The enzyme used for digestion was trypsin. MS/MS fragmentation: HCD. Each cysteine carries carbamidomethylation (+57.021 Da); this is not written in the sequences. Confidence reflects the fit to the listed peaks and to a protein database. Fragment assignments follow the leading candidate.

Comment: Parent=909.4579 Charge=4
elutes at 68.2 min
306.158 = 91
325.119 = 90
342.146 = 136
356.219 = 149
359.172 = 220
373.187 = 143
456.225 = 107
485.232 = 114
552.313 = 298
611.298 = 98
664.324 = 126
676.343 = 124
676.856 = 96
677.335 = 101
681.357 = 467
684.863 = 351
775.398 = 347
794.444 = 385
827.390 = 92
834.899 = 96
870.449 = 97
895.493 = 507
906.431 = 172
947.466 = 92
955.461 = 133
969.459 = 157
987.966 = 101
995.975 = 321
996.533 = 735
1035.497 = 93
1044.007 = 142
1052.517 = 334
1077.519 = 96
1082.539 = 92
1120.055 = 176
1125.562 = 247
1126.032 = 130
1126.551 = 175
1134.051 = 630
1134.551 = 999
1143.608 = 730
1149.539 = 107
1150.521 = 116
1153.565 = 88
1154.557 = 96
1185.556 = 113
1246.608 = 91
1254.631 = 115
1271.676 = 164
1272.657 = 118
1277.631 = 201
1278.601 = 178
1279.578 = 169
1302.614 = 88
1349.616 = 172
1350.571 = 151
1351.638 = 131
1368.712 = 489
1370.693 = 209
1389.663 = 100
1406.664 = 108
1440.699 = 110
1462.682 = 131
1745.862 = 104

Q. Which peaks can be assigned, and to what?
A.
306.158  PAH internal
342.146  b(3)-NH3
359.172  b(3)
373.187  PQF internal
456.225  b(4)
485.232  b(9)^2+
552.313  y(4)
611.298  PAHYAA internal
664.324  b(6)
676.343  y(11)-NH3^2+
681.357  y(5)
684.863  y(11)^2+
794.444  y(6)
827.390  b(7)
895.493  y(7)
969.459  b(9)
995.975  b(18)^2+
996.533  y(8)
1044.007  b(19)-NH3^2+
1052.517  b(19)^2+
1082.539  b(10)
1134.051  b(20)^2+
1134.551  b(20)^2+ M+1
1143.608  y(9)
1246.608  b(22)^2+
1254.631  y(10)-NH3
1271.676  y(10)
1368.712  y(11)

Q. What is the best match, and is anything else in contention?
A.
#1 NPFPAHYAAIAEDNRPPELYPQFTTIEYTLR - 0.99

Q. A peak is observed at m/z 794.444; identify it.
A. m/z 794.444 = y(6); the last 6 residues (IEYTLR), charge 1+.

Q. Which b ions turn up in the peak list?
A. b3, b4, b6, b7, b9, b10, b18, b19, b20 and b22.